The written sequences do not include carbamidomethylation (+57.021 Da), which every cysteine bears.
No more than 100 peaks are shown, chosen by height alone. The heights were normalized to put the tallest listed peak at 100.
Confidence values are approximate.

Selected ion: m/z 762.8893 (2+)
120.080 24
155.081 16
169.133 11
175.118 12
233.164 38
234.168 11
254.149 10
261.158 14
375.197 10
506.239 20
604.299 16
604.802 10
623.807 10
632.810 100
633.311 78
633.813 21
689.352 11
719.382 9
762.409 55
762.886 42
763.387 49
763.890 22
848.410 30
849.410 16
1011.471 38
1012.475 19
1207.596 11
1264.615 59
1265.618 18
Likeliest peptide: FIGPVYSKEEAER (prob. 99%)
Molecular formula: C69H105N17O22
Mass error: +1.3 ppm
Share of listed intensity explained: 90%
Bond coverage: 7 of 12
Order taken from the database: P4-V5, S7-E10, A11-E12
Assignments: imm F (120.08); int. GP (155.08); y1 (175.12); a2 (233.16); a2 iso1 (234.17); int. GPV (254.15); b2 (261.16); y3 (375.20); y8 2+ (506.24); y10 2+ (604.30); y10 2+ iso1 (604.80); y11-H2O 2+ (623.81); y11 2+ (632.81); y11 2+ iso1 (633.31); y11 2+ iso2 (633.81); y12 2+ (689.35); parent 2+ (762.89); parent 2+ iso1 (763.39); parent 2+ iso2 (763.89); y7 (848.41); y7 iso1 (849.41); y8 (1011.47); y8 iso1 (1012.48); y10 (1207.60); y11 (1264.62); y11 iso1 (1265.62)

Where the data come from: Sample conditions: material: biological traces on historical clothing; extract: SDS-PAGE single band, trypsin digest. Digest: trypsin. Measured on Orbitrap Astral.